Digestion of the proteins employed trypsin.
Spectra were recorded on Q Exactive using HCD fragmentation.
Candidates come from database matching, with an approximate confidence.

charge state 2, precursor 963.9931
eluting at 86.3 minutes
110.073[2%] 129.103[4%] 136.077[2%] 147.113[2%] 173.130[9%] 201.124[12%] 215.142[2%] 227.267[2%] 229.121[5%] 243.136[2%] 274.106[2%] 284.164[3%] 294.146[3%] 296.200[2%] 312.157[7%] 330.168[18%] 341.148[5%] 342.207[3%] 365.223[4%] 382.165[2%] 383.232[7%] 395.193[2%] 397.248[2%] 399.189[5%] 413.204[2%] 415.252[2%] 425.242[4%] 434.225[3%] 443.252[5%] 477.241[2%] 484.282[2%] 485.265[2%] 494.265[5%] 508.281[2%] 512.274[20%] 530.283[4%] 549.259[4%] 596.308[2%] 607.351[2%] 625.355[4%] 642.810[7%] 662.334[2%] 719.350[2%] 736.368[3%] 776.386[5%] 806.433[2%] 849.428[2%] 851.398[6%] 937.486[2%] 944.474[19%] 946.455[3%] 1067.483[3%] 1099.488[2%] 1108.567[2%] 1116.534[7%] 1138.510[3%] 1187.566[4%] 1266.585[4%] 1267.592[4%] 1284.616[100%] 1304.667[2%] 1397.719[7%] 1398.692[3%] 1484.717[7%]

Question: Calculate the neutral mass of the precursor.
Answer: Subtract 1.00728 from the m/z and multiply the result by 2: 1925.972 Da.

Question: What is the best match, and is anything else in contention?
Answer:
1. TVELSIPAD[+57.0215]PANLDSEAK, probability 0.90

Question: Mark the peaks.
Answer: y12 (1284.616), b5-18 (512.274), y9 (944.474), b3 (330.168), b2 (201.124), a2 (173.130), b3-18 (312.157), y10 (1116.534), y14 (1484.717), y12^2+ (642.810), int PAD[+57.0215] (341.148), int VE (229.121), y7 (776.386), b4 (443.252), y12-17 (1267.592), y1-18 (129.103), y12-18 (1266.585), b5 (530.283), y11 (1187.566), b4-18 (425.242), y5 (549.259), b6-18 (625.355), y4 (434.225), int EL-28 (215.142), int EL (243.136), y1 (147.113), y10-17 (1099.488), y6 (662.334)

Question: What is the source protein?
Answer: Acetyl-CoA carboxylase 1 (ACACA, Q13085), residues 1992 to 2009.